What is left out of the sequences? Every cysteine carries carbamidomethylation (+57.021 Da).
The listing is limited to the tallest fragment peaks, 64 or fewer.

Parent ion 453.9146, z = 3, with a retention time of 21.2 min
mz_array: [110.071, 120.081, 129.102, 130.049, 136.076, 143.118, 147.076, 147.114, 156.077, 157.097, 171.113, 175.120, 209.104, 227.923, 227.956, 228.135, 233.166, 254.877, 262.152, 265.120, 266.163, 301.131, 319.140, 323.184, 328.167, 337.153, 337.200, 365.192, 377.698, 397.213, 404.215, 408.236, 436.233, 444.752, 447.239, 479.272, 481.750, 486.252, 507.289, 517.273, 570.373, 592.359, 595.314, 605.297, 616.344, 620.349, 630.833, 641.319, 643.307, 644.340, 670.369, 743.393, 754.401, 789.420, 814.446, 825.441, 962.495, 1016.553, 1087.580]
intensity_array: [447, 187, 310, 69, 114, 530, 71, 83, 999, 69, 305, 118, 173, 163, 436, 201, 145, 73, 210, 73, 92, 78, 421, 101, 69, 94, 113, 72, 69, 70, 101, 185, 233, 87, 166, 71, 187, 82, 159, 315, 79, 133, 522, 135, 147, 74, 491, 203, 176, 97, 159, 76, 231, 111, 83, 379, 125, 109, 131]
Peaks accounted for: 156.077 y1; 319.140 y2; 447.239 y3; 641.319 y5; 754.401 y6; 377.698 y6++; 825.441 y7; 962.495 y8; 481.750 y8++; 517.273 y9++; 595.314 y11++; 397.213 y11+++; 630.833 y12++; 171.113 b2; 228.135 b3; 301.131 y2-H2O; 143.118 a2; 129.102 int(GV-CO); 157.097 int(GV); 209.104 int(AH); 266.163 int(HK); 323.184 int(GHK); 365.192 int(GVAH); 110.071 imm(H); 136.076 imm(Y)
Peptide: VAGVAHALGHKYH
Probability: 99%
Calculated mass: 1358.7208 Da; Share of listed intensity explained: 61%; Bond coverage: 11 of 12; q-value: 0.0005; Measured neutral mass: 1358.722 Da; Cleavage: one end was not made by the enzyme

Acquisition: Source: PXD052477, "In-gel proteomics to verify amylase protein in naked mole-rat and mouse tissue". Species listed for the study: Mus musculus and Heterocephalus glaber. The sample: extract: in-gel tryptic digest. For digestion, trypsin was used. MS instrument: Orbitrap Exploris 480 | fragmentation: HCD.